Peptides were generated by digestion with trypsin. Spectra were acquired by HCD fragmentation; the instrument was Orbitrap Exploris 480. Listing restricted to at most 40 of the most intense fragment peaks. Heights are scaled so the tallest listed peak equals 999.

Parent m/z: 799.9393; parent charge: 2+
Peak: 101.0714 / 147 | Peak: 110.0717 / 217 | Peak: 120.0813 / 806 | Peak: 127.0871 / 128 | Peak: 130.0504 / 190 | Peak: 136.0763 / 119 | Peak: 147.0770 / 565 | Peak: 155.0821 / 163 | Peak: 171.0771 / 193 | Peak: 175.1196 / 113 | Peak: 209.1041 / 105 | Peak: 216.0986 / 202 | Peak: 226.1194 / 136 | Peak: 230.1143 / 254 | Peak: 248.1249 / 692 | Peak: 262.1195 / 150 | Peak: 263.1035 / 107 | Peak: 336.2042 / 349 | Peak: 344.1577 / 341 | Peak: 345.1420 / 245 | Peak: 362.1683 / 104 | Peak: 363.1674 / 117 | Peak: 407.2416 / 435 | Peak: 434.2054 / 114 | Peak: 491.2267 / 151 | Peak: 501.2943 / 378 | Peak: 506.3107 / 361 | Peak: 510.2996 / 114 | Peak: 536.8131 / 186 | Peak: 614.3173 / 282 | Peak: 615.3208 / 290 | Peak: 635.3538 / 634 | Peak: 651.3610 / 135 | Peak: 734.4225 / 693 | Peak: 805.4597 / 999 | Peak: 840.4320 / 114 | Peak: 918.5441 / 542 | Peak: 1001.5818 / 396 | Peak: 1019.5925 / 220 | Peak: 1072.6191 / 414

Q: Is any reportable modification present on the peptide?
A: No reportable modification.

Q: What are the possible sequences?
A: VVHAVEVALTAFNTQ
Probability correct: 90%

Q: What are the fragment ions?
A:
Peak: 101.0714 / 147 [Q immonium] | Peak: 110.0717 / 217 [H immonium] | Peak: 120.0813 / 806 [F immonium] | Peak: 127.0871 / 128 [?] | Peak: 130.0504 / 190 [y1-NH3] | Peak: 136.0763 / 119 [?] | Peak: 147.0770 / 565 [y1] | Peak: 155.0821 / 163 [?] | Peak: 171.0771 / 193 [?] | Peak: 175.1196 / 113 [?] | Peak: 209.1041 / 105 [internal HA] | Peak: 216.0986 / 202 [internal NT] | Peak: 226.1194 / 136 [?] | Peak: 230.1143 / 254 [y2-H2O] | Peak: 248.1249 / 692 [y2] | Peak: 262.1195 / 150 [internal FN] | Peak: 263.1035 / 107 [?] | Peak: 336.2042 / 349 [b3] | Peak: 344.1577 / 341 [y3-H2O] | Peak: 345.1420 / 245 [y3-NH3] | Peak: 362.1683 / 104 [y3] | Peak: 363.1674 / 117 [internal FNT] | Peak: 407.2416 / 435 [b4] | Peak: 434.2054 / 114 [internal TAFN] | Peak: 491.2267 / 151 [y4-H2O] | Peak: 501.2943 / 378 [b10-H2O²⁺] | Peak: 506.3107 / 361 [b5] | Peak: 510.2996 / 114 [b10²⁺] | Peak: 536.8131 / 186 [b11-H2O²⁺] | Peak: 614.3173 / 282 [?] | Peak: 615.3208 / 290 [?] | Peak: 635.3538 / 634 [b6] | Peak: 651.3610 / 135 [?] | Peak: 734.4225 / 693 [b7] | Peak: 805.4597 / 999 [b8] | Peak: 840.4320 / 114 [?] | Peak: 918.5441 / 542 [b9] | Peak: 1001.5818 / 396 [b10-H2O] | Peak: 1019.5925 / 220 [b10] | Peak: 1072.6191 / 414 [b11-H2O]

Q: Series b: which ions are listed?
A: b3, b4, b5, b6, b7, b8, b9 and b10.

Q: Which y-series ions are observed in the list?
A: y1, y2 and y3.

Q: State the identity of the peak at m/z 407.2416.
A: Assignment for m/z 407.2416: b4, i.e. the first 4 residues (VVHA), charge 1+.